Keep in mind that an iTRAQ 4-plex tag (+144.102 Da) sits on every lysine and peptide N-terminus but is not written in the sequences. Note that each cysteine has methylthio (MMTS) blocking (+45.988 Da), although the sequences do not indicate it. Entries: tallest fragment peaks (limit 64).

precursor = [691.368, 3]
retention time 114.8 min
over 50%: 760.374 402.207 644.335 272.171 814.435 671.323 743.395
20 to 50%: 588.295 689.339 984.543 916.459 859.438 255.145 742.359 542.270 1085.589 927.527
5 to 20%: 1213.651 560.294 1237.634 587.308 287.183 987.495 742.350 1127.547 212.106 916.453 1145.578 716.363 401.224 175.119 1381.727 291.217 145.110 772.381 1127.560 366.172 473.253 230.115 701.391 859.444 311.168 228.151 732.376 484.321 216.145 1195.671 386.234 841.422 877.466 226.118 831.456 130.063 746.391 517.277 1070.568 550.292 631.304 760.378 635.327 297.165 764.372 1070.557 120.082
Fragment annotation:
145.110	tag ion
175.119	y1
216.145	b1
230.115	int GAT
255.145	y2-NH3
272.171	y2
287.183	b2
402.207	b3
560.294	a4
587.308	y5
588.295	b4
644.335	y6
671.323	b5-H2O
689.339	b5
732.376	a6
742.359	b6-H2O
743.395	y7
760.374	b6
814.435	y8
841.422	b7-H2O
859.444	b7
916.459	b8
927.527	y9
984.543	y10
987.495	b9
1070.557	b10-H2O
1085.589	y11
1127.560	b11-H2O
1145.578	b11
1213.651	y13
Ranked matches:
  AADWTAVGATGLAVGSVEPR (very high)
Mods: only the fixed ones
Chemical formula: C88[13C]3H146N25[15N]O29
Theoretical neutral mass: 2071.0820 Da
Cleavages seen: 17 of 19
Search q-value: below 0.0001
Stretches of unproven order: S16-E18

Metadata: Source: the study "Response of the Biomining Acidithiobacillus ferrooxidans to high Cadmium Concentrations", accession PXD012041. The analysed material came from Acidithiobacillus ferrooxidans ATCC 53993. The study asks how the biomining acidophile Acidithiobacillus ferrooxidans ATCC 53993 copes with high cadmium concentrations. Cells grown without cadmium, cells adapted to 100 mM CdSO4 and cells given a 60 min shock in 75 mM CdSO4 were compared by iTRAQ 4-plex quantitative proteomics. The three labelled samples were pooled into one mix, which was injected three times as technical replicates. The sample: strain: ATCC 53993; material: cells; itraq mix: control (114), adapted to 100 mM CdSO4 (115), 60 min shock in 75 mM CdSO4 (116). Proteins were cut into peptides with trypsin. For these measurements the instrument was TripleTOF 5600.